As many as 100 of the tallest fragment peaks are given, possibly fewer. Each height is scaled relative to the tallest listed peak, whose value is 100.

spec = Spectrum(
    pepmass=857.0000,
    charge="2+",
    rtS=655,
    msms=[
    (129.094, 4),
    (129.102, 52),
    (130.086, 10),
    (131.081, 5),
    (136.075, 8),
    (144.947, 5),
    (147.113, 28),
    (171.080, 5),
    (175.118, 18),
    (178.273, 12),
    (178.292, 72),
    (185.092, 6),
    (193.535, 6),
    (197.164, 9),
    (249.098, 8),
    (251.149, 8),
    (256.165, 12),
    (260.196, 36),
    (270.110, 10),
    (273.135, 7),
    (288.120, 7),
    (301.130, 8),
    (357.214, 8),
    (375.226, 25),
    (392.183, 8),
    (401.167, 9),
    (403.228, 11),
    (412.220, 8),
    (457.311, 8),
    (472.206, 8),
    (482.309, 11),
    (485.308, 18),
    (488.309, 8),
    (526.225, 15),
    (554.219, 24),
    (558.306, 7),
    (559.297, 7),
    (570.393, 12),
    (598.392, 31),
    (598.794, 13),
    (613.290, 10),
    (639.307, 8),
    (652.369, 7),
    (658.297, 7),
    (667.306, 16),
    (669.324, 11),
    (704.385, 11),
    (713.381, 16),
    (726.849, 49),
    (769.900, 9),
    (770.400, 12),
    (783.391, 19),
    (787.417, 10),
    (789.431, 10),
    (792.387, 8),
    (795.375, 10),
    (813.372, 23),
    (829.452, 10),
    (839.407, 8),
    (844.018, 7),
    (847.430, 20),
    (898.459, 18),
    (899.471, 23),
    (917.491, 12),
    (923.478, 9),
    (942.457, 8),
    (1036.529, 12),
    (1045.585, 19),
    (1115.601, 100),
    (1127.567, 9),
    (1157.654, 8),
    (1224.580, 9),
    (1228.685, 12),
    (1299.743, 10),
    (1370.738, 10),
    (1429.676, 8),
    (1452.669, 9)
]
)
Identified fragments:
* 147.113 = y(1)
* 403.228 = y(4)
* 704.385 = y(7)
* 1115.601 = y(11)
* 558.306 = y(11)^2
* 1228.685 = y(12)
* 485.308 = b(5)
* 598.392 = b(6)
* 129.102 = y(1)-H2O
* 130.086 = y(1)-NH3
* 457.311 = a(5)
* 570.393 = a(6)
* 256.165 = internal-IAA
* 357.214 = internal-TIAA
* 412.220 = internal-PGKE
What it could be: {"KTIAALPGKESTLGQAK": 0.90}
Modifications: none; Monoisotopic mass: 1711.9832 Da; Precursor error: +1.3 ppm; Intensity explained: 29%; Cleavages seen: 5 of 16; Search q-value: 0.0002; Source protein: Protein deacetylase HDAC6 (Hdac6, Q9Z2V5); Residues: 880-896; Species: Mus musculus; Measured neutral mass: 1711.985 Da; Residues the ladder does not order: K1-A5, P7-E10, S11-L13, G14-A16

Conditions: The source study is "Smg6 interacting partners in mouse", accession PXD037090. Sampled organism(s): Mus musculus. Digestion enzyme: trypsin. Tandem mass spectra were obtained on LTQ Orbitrap Elite by means of HCD fragmentation.